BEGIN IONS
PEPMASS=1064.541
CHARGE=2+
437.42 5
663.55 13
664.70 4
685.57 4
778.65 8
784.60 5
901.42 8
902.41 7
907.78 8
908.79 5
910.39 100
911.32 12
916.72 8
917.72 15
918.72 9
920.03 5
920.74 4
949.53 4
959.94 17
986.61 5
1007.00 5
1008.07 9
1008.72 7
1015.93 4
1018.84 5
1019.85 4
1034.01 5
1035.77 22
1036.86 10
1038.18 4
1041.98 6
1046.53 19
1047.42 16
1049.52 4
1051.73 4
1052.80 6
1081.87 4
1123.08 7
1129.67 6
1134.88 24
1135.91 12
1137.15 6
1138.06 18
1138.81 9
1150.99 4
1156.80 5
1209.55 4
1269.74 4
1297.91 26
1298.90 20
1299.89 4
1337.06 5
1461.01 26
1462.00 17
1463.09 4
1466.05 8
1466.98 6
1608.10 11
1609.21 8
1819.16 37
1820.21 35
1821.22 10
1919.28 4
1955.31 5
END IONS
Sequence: LPVPNFYYVQEDLLFDR (confidence 99%)
Modifications: none
Chemical formula: C102H146N22O28
Bond coverage: 12 of 16
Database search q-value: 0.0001
Neutral mass: 2127.067 Da
Order not fixed by the main ion series: P4-N5, F15-R17
Interpreted peaks: 437.42 y3, 663.55 y5, 664.70 y5 iso1, 778.65 y6, 907.78 y7, 908.79 y7 iso1, 910.39 y14++, 959.94 y15++, 1008.07 y16++, 1018.84 y8-NH3, 1019.85 y8-NH3 iso1, 1035.77 y8, 1036.86 y8 iso1, 1134.88 y9, 1135.91 y9 iso1, 1297.91 y10, 1298.90 y10 iso1, 1461.01 y11, 1462.00 y11 iso1, 1466.05 b12, 1466.98 b12 iso1, 1608.10 y12, 1609.21 y12 iso1, 1819.16 y14, 1820.21 y14 iso1

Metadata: The biological material was derived from Selaginella moellendorffii. Sample conditions: run type: fraction series; material: green tissue; extract: native protein extract, size exclusion chromatography; fraction: SEC fraction 20. Digestion enzyme: trypsin. Instrument of acquisition: Orbitrap Fusion Lumos. Fragment m/z values are accurate only to about 0.5.